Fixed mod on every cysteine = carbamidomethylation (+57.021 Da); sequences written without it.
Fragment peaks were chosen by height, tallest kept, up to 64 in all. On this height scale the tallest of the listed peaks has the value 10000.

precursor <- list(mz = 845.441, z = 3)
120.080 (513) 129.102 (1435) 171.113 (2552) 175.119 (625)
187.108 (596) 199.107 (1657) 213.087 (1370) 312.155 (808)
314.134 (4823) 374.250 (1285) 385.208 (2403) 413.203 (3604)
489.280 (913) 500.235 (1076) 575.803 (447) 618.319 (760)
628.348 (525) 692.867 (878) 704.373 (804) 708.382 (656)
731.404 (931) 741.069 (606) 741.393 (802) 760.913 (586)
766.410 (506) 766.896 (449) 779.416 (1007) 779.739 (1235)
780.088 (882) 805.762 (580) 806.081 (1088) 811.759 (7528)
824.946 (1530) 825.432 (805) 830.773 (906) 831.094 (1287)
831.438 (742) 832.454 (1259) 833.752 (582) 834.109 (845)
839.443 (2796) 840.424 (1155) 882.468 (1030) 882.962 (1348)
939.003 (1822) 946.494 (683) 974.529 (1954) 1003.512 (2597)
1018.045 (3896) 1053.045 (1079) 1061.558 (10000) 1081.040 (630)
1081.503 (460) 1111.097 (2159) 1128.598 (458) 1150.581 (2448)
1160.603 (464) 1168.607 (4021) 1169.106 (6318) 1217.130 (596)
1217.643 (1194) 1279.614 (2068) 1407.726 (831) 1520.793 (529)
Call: TPDVSSALDKLKEFGNTLEDKAR
Estimated confidence: firm
Molecular formula: C109H180N30O39 | Theoretical neutral mass: 2533.3024 Da | Backbone bonds with an ion: 21 of 22 | Organism: Homo sapiens | Order not shown by the fragments: K21-A22
Ions assigned:
| m/z | ion |
|---|---|
| 1061.558 | y19^2 |
| 811.759 | y22^3 |
| 1169.106 | y21^2 iso1 |
| 314.134 | b3 |
| 1168.607 | y21^2 |
| 1018.045 | y18^2 |
| 413.203 | b4 |
| 839.443 | p-H2O^3 |
| 1003.512 | y9 |
| 171.113 | a2 |
| 1150.581 | y10 |
| 385.208 | a4 |
| 1111.097 | y20^2 |
| 1279.614 | y11 |
| 974.529 | y17^2 |
| 939.003 | y16^2 |
| 199.107 | b2 |
| 824.946 | y14^2 |
| 213.087 | internal PD |
| 374.250 | y3 |
| 832.454 | y7 |
| 1053.045 | y19-NH3^2 |
| 500.235 | b5 |
| 882.468 | y15^2 |
| 731.404 | y6 |
| 489.280 | y4 |
| 692.867 | b13^2 |
| 1407.726 | y12 |
| 312.155 | internal PDV |
| 704.373 | y12^2 |
| 618.319 | y5 |
| 946.494 | y8 |
| 1081.040 | b20^2 |
| 175.119 | y1 |
| 741.069 | y20^3 |
| 1217.130 | y22^2 |
| 187.108 | internal VS |
| 760.913 | y13^2 |
| 1520.793 | y13 |
| 628.348 | b12^2 |
| 120.080 | imm F |
| 766.410 | b14^2 |
| 575.803 | y10^2 |

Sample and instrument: Organism: Homo sapiens. Fragmented by HCD.